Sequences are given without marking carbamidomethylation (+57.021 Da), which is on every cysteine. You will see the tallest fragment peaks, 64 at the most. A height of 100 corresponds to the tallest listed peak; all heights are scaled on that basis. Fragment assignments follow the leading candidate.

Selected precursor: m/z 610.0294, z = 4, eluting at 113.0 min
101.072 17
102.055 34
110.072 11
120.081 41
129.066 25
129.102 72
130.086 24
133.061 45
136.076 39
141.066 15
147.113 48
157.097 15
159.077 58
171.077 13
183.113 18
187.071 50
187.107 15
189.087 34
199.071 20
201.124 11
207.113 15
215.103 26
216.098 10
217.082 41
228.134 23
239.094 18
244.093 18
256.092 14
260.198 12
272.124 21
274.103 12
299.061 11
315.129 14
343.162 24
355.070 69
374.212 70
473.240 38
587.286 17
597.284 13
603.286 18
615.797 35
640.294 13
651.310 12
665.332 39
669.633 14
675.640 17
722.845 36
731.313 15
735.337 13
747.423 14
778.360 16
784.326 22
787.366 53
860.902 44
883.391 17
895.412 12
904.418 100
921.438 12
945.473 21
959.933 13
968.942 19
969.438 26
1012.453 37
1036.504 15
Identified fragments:
101.072	a2
102.055	imm(E)
110.072	imm(H)
120.081	imm(F)
129.066	b2
129.102	y1-H2O
130.086	y1-NH3
141.066	int AS-H2O
147.113	y1
157.097	int GV
159.077	int AS
187.071	int DA
187.107	int VD-CO
189.087	int SE-CO
199.071	int SE-H2O
215.103	int VD
217.082	int SE
228.134	b3
256.092	int DAS-H2O
260.198	y2
272.124	int GVD
274.103	int DAS
343.162	b4
374.212	y6++
587.286	y10++
603.286	y16+++
615.797	y11++
665.332	y12++
722.845	y13++
747.423	y6
778.360	y14-H2O++
787.366	y14++
860.902	y15++
895.412	y16-H2O++
904.418	y16++
959.933	y17-H2O++
968.942	y17++
969.438	y17++ 13C
1012.453	y18++
1036.504	y9
First choice: AGVDASESFEDVGHSSDAREMLK
Conf.: 99%
Lower-ranked matches: none in contention
Precursor mass error: +0.9 ppm; Matched intensity: 71%; Bond coverage: 16 of 22; From protein: Cytochrome b5 type B (CYB5B, O43169); Organism: Homo sapiens; Stretches of unproven order: A1-G2, S15-D17, A18-M21

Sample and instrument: This sample is of Homo sapiens origin. Experimental condition: material: colorectal tissue, microdissected cells (FFPE); clinical group: adenoma. Method used for fragmentation: HCD.